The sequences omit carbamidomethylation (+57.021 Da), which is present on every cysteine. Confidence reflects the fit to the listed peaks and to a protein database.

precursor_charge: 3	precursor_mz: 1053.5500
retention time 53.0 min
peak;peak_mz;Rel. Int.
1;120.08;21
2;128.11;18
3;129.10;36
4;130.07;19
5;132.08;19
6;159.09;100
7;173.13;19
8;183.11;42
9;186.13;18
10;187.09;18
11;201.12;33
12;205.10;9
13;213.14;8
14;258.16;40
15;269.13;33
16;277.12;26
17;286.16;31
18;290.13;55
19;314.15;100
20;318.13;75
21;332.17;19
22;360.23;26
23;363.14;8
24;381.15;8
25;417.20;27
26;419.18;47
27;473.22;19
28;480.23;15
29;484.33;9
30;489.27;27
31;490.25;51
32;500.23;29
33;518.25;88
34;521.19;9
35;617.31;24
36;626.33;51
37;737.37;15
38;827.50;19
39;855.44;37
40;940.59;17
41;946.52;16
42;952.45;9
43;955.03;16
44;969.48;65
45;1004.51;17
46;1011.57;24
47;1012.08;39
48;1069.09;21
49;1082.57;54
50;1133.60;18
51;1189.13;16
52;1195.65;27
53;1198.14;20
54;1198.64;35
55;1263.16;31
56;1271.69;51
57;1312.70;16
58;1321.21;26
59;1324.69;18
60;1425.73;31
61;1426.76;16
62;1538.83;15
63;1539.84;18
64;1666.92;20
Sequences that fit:
* VTMWVFEEDIGGKKLTEIINTQHENVK, probability 99%
Mass error: +5.2 ppm
Share of listed intensity explained: 83%
Bond coverage: 19 of 26
Source protein: Glycerol-3-phosphate dehydrogenase [NAD(+)], cytoplasmic (GPD1, P21695)
Protein's organism: Homo sapiens
Neutral mass: 3157.628 Da
Order not shown by the fragments: V1-T2, G11-K13, T21-Q22, N25-K27
What each peak is:
immonium F: 120.08
y1-H2O: 129.10
immonium W: 159.09
a2: 173.13
b2-H2O: 183.11
int(GK): 186.13
b2: 201.12
int(WV-CO): 258.16
int(FE): 277.12
int(WV): 286.16
int(MW-CO): 290.13
b3-H2O: 314.15
int(MW): 318.13
b3: 332.17
y3: 360.23
int(HEN-H2O): 363.14
int(HEN): 381.15
int(MWV): 417.20
int(TMW): 419.18
int(HENV): 480.23
y4: 489.27
a4: 490.25
b4-H2O: 500.23
b4: 518.25
int(FEED): 521.19
b5: 617.31
y5: 626.33
y7: 855.44
y17-NH3 2+: 946.52
y8-NH3: 952.45
y17 2+: 955.03
y8: 969.48
y18 2+: 1011.57
y18 2+ M+1: 1012.08
y19 2+: 1069.09
y9: 1082.57
y21-H2O 2+: 1189.13
y10: 1195.65
y21 2+: 1198.14
y21 2+ M+1: 1198.64
y22-NH3 2+: 1263.16
y23 2+: 1321.21
y11: 1324.69
y12: 1425.73
y13: 1538.83
y13 M+1: 1539.84
y14: 1666.92

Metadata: The biological material was derived from Homo sapiens. The digestion used trypsin. Method used for fragmentation: HCD.